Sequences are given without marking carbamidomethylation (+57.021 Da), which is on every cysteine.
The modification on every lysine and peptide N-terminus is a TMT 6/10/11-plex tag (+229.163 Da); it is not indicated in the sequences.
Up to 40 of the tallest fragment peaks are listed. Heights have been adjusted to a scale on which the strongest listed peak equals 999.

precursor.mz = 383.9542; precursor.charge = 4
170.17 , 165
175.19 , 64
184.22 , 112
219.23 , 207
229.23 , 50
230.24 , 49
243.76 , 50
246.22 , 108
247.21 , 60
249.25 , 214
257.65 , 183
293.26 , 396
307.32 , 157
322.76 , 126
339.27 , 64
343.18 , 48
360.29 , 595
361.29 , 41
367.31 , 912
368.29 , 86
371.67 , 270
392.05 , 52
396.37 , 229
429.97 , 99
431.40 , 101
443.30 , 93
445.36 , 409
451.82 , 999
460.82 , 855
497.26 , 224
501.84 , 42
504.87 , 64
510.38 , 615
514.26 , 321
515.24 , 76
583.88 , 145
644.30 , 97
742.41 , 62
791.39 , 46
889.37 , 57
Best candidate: HFVEFFHNAR
Match confidence: very strong, 99%
Modified residues: only the fixed ones
Elemental formula: C70[13C]4H102N19[15N]O16
Matched intensity: 86%
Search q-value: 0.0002
Species: Paratrimastix pyriformis
Precursor neutral mass: 1531.788 Da
Order taken from the database: none
Fragment ions:
175.19: y1
184.22: b1++
229.23: y2-NH3
246.22: y2
249.25: y4++
257.65: b2++
307.32: b3++
322.76: y5++
339.27: a1
343.18: y3-NH3
360.29: y3
361.29: y3 iso1
367.31: b1
368.29: b1 iso1
371.67: b4++
392.05: b7+++
396.37: y6++
429.97: b8+++
445.36: b5++
451.82: y7-H2O++
460.82: y7++
497.26: y4
510.38: y8++
514.26: b2
515.24: b2 iso1
583.88: y9++
644.30: y5 or b8++
742.41: b4
791.39: y6
889.37: b5

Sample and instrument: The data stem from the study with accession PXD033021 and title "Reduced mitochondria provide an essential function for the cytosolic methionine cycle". Sample species: Paratrimastix pyriformis. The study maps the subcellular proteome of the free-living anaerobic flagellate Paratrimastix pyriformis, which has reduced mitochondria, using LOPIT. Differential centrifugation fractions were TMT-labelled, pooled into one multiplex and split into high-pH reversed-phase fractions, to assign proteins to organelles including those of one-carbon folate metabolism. Sample details: material: cells; tmt channels: differential centrifugation subcellular fractions (LOPIT). Proteolysis: trypsin. Instrument: Orbitrap Fusion; fragmentation: CID. Low-resolution MS/MS; allow 0.5 m/z on fragment masses.